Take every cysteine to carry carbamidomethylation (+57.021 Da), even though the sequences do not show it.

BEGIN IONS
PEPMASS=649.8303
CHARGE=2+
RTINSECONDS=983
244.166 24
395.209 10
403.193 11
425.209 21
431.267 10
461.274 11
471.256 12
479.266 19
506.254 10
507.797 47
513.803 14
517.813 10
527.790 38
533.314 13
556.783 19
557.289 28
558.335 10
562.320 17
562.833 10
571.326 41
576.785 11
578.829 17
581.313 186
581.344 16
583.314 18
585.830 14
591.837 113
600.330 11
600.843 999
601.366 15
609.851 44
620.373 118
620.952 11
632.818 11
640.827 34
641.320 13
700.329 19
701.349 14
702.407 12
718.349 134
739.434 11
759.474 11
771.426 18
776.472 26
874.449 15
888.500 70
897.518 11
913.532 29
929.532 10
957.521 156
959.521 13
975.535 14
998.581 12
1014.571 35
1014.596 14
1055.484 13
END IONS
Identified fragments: 244.166 = y2 +PK, 718.349 = y6, 874.449 = y7 +R, 506.254 = y8²⁺ +H, 556.783 = y9²⁺ +T, 425.209 = b4, 581.313 = b5 +R, 888.500 = b8 +PPL, 1055.484 = b9 +S[Phospho], 576.785 = b10²⁺ +P, 620.373 = y6-H3PO4, 700.329 = y6-H2O, 776.472 = y7-H3PO4, 913.532 = y8-H3PO4, 1014.596 = y9-H3PO4, 507.797 = y9-H3PO4²⁺, 957.521 = b9-H3PO4, 479.266 = b9-H3PO4²⁺, 527.790 = b10-H3PO4²⁺, 600.843 = parent-H3PO4²⁺, 640.827 = parent-H2O²⁺, 641.320 = parent-NH3²⁺
First choice: SVTHRPPLS[Phospho]PK
P(correct): 99%
Mods: phosphorylation on S9; Chemical formula: C54H92N17O18P; Theoretical neutral mass: 1297.6544 Da; Intensity explained: 76%; Bond coverage: 7 of 10; Organism: Homo sapiens; Stretches of unproven order: S1-V2, P6-L8

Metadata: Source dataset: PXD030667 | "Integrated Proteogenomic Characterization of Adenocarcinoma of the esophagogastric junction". The sample material stems from Homo sapiens. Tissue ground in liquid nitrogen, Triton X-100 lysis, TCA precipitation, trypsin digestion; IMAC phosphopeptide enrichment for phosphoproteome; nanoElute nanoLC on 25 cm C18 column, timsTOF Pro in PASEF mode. The digestion used trypsin.